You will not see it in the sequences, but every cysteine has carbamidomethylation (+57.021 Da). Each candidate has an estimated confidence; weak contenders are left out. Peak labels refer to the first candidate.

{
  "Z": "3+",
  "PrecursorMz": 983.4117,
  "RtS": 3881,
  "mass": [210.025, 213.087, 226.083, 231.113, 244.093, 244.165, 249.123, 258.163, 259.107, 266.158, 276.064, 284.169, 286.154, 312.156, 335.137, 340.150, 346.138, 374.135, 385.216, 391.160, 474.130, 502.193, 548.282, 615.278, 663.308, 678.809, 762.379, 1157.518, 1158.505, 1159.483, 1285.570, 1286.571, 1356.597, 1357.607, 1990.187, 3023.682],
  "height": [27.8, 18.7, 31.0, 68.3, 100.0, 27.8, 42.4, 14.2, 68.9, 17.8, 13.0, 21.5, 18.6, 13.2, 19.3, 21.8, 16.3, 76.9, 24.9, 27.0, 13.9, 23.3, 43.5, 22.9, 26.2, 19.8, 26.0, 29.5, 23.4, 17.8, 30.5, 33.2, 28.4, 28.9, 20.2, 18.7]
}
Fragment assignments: y2 +EK(+8.01) at 284.169, y3 +T at 385.216, y4 +Y at 548.282, y5 +D at 663.308, y6 +V at 762.379, y9 +HEE at 1157.518, y11 +GA at 1285.570, y12 +A at 1356.597, y12 2+ at 678.809, y2-H2O at 266.158, b2-H2O at 259.107, b3-H2O at 374.135, b4-H2O at 502.193, b5-H2O at 615.278, a2 at 249.123, int(DQ) at 244.093, int(FDQ) at 391.160, y11 isotope at 1286.571, y12 isotope at 1357.607
Best hit: EFDQLDQENDDGWAGAHEEVDYTEK(+8.01) 90%
PTMs: a heavy SILAC label on K25
Molecular formula: C119[13C]6H174N30[15N]2O51
Theoretical neutral mass: 2947.2148 Da
Error: -0.5 ppm
Share of listed intensity explained: 64%
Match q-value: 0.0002
Protein match: Protein PRRC2A (PRRC2A, P48634)

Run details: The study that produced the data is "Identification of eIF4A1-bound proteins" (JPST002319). Organism of origin: Homo sapiens. Experimental condition: strain: HEK293; material: cells; extract: streptavidin pulldown; silac mix: light naive cells vs heavy SBP-tagged eIF4A1-expressing cells. Cleavage enzyme: trypsin. The measurements were made on Q Exactive.